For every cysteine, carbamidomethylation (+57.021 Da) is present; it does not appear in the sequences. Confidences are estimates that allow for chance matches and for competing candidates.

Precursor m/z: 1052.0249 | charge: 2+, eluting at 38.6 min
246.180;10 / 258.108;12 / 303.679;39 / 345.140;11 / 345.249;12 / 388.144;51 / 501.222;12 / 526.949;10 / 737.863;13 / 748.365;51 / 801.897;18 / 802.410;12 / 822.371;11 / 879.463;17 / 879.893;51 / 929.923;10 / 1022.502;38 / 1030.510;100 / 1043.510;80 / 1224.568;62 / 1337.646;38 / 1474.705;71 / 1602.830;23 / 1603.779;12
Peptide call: (carb)-SEQIKHISDASFEQDVVK
Chance of being right: 75%
Could also be: something else, 25%
Neutral mass: 2102.035 Da
Explained peaks: 246.180 y2; 258.108 internal EQ; 345.249 y3; 388.144 b3; 501.222 b4; 737.863 y13(2+); 748.365 b6-H2O; 801.897 y14(2+); 822.371 b14(2+); 879.463 b7; 879.893 b15(2+); 1022.502 y9; 1043.510 prec-NH3(2+); 1224.568 y11; 1337.646 y12; 1474.705 y13; 1602.830 y14

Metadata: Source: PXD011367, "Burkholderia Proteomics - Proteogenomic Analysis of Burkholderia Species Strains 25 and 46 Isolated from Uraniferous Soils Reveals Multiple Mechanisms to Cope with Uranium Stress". The analysed material came from Burkholderia sp. H5.7(2011). Digestion: trypsin. Run on Q Exactive.